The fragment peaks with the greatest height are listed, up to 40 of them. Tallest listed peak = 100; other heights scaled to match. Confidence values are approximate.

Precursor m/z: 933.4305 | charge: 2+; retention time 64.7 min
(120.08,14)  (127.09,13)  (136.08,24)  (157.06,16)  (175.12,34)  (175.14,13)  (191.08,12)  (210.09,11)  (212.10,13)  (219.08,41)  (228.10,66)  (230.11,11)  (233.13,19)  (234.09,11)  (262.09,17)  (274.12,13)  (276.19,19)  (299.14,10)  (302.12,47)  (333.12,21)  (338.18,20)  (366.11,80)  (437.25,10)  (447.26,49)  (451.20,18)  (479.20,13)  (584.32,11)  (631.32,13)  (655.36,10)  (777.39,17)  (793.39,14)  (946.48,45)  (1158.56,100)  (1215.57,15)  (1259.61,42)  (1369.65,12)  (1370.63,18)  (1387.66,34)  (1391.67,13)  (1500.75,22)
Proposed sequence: M[Oxidation]AM[Oxidation]IQTPDQYAFVYR
ID confidence: very high, 99%
Not ruled out: none
Modifications: oxidation on M1 and oxidation on M3 | Error: -1.3 ppm | Backbone bonds with an ion: 11 of 14 | Neutral mass: 1864.846 Da
Fragment assignments:
ion	m/z
y9	1158.56
b3	366.11
b3-CH4SO	302.12
y7	946.48
y10	1259.61
b2	219.08
y1	175.12
y11	1387.66
imm(Y)	136.08
y12	1500.75
y2	338.18
a4	451.20
y11-NH3	1370.63
imm(F)	120.08
b4	479.20
internal-QT-H2O	212.10
a2	191.08
y11-H2O	1369.65
internal-QT	230.11
y4	584.32
y3	437.25
y5	655.36

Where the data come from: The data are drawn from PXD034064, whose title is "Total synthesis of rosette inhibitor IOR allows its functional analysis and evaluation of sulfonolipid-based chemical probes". Proteins were proteolysed with trypsin.